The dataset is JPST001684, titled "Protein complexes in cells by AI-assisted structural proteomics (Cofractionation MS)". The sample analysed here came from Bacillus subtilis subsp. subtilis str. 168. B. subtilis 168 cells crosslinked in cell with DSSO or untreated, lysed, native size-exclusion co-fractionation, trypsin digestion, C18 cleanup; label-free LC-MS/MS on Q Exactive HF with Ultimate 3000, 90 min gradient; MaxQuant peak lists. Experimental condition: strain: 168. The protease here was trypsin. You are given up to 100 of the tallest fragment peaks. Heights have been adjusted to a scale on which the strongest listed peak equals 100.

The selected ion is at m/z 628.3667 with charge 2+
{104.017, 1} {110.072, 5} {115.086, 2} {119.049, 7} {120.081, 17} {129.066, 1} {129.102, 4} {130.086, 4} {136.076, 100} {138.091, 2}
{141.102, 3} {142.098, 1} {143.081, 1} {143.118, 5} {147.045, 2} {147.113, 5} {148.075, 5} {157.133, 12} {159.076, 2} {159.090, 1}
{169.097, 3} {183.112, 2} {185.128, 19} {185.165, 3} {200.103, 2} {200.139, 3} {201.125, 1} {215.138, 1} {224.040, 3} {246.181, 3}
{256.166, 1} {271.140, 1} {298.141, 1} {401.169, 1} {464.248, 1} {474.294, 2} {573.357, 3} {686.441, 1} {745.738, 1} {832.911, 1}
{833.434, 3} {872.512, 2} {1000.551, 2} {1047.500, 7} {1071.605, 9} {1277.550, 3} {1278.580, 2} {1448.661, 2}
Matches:
1) IAAGADAIVLDVK (very high, 99%)
Modified residues: none
Chemical formula: C56H98N14O18
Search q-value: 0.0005
Protein match: Pyrimidine-nucleoside phosphorylase (pdp, P39142)
Protein positions: 189-201
Taxon: Bacillus subtilis
Order not fixed by the main ion series: I1-A2, G4-A5, D6-A7, L10-D11
Ion assignments: 129.102 = y1-H2O; 130.086 = y1-NH3; 147.113 = y1; 157.133 = a2; 185.128 = b2; 200.103 = AAG internal; 246.181 = y2; 256.166 = b3; 271.140 = AAGA internal; 474.294 = y4; 573.357 = y5; 686.441 = y6; 872.512 = y8; 1000.551 = y10; 1071.605 = y11